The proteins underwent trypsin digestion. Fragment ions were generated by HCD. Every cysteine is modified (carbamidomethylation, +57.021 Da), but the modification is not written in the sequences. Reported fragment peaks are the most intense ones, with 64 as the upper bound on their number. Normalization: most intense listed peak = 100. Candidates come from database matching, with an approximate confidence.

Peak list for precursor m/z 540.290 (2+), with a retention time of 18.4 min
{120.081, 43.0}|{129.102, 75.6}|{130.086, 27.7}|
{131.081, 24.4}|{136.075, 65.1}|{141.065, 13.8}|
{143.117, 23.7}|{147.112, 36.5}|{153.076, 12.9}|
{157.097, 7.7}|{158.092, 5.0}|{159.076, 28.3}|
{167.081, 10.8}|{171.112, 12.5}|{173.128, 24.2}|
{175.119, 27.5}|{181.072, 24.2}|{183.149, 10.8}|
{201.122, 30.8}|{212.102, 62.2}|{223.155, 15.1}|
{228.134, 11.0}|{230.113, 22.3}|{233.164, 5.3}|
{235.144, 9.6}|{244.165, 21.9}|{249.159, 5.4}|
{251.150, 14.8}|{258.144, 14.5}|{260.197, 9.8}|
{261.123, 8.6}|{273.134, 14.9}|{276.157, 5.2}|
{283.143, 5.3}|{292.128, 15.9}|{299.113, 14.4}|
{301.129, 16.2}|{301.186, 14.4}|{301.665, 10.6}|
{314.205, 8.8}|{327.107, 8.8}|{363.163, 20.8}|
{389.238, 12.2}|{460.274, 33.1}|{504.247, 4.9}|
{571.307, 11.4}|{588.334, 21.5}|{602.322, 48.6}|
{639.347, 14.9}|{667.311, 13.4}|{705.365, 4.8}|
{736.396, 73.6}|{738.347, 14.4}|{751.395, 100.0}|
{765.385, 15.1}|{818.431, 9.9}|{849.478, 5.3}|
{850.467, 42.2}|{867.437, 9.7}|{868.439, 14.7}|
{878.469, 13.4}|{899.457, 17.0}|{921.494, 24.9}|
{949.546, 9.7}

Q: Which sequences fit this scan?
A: ASAVYQALQ[+0.9840]K
Probability: 99%
Alternatives: none close

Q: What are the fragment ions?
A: 129.102 (y_1-H2O), 130.086 (y_1-NH3), 131.081 (a_2), 136.075 (Y immonium), 141.065 (b_2-H2O), 147.112 (y_1), 159.076 (b_2), 212.102 (b_3-H2O), 230.113 (b_3), 258.144 (y_2-H2O), 276.157 (y_2), 363.163 (internal YQA), 389.238 (y_3), 460.274 (y_4), 571.307 (y_5-NH3), 588.334 (y_5), 751.395 (y_6), 850.467 (y_7), 921.494 (y_8)

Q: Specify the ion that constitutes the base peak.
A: m/z: 751.395 | Ion: y_6 | Description: the last 6 residues (YQALQK), charge 1+

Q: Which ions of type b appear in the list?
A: b2 and b3.

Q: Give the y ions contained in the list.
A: y1, y2, y3, y4, y5, y6, y7 and y8.

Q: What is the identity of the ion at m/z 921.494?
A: The signal at m/z 921.494 is annotated y_8: the last 8 residues (AVYQALQK), charge 1+.